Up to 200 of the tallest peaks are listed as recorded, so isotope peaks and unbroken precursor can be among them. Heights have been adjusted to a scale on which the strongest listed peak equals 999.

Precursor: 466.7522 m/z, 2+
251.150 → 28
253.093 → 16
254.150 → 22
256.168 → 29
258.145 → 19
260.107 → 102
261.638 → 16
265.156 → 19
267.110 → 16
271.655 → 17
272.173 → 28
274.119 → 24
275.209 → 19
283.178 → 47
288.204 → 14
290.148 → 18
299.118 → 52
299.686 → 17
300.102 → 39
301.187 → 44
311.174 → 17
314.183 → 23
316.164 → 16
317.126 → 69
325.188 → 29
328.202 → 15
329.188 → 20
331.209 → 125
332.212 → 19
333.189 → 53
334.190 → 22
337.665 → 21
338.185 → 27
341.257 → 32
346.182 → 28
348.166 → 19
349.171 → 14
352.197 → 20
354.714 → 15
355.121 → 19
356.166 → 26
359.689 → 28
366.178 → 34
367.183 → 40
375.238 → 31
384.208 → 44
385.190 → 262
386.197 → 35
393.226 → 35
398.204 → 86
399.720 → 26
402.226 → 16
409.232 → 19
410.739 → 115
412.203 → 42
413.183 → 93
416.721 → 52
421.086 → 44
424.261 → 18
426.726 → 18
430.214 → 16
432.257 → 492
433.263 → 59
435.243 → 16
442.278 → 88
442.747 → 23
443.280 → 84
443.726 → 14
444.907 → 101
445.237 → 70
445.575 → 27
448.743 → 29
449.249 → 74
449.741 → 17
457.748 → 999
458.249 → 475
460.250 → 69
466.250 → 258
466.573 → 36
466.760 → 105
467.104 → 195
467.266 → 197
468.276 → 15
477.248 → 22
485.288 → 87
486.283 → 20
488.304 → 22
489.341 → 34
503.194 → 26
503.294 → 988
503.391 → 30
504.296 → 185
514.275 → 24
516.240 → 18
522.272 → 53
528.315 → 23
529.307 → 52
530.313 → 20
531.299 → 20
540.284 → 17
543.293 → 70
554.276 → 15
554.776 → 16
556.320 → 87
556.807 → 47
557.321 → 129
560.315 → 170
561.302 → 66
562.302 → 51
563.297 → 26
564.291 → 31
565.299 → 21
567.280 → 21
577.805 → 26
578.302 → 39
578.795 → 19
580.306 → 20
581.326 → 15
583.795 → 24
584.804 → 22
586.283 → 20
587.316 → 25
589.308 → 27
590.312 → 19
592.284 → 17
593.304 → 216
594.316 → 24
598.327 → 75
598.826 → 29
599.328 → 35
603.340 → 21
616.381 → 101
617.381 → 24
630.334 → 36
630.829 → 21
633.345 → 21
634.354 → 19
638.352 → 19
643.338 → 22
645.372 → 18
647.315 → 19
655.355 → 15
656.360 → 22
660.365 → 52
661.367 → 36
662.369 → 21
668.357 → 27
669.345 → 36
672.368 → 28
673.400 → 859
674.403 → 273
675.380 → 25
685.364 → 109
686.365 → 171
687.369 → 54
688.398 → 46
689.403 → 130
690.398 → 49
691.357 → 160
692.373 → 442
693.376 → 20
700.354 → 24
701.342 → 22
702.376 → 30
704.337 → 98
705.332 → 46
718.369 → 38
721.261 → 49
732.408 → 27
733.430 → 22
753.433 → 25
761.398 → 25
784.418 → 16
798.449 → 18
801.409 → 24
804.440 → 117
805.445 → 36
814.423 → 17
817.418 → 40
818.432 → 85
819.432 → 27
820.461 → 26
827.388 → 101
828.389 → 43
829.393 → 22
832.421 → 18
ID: QMGIATVGR
ID confidence: 99%
Modified residues: none
Chemical formula: C38H69N13O12S
Share of listed intensity explained: 42%
Bonds covered: 6 of 8
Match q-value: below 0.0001
From protein: histidine kinase (MXAN_2785, Q1D8M1)
Taxon: Myxococcus xanthus
Order taken from the database: V7-R9
Explained peaks: parent-H2O^2 at 457.748; y5 at 503.294; y7 at 673.400; y4 at 432.257; parent-H2O^2+i at 458.249; y7+i at 674.403; y5+i at 504.296; y3 at 331.209; y8 at 804.440; b2 at 260.107; y6 at 616.381; b4-NH3 at 413.183; y5-H2O at 485.288; b3 at 317.126; y4+i at 433.263; b3-H2O at 299.118; b4-H2O at 412.203; b3-NH3 at 300.102; y8+i at 805.445; y6+i at 617.381; y3-NH3 at 314.183; y3+i at 332.212; internal TVG at 258.145; y6-H2O^2 at 299.686; b4 at 430.214; y7-H2O^2 at 328.202

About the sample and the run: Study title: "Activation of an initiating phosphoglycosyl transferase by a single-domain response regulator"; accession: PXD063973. The sample derives from Myxococcus xanthus DK 1622. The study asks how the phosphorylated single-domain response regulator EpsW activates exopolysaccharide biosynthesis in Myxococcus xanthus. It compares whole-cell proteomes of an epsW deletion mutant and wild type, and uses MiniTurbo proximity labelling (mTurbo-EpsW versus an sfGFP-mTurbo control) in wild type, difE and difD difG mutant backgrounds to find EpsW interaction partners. Experimental condition: strain: DK1622 background; material: cells. Peptides were produced with trypsin as the protease. How were the spectra acquired? On Orbitrap Exploris 480, using HCD.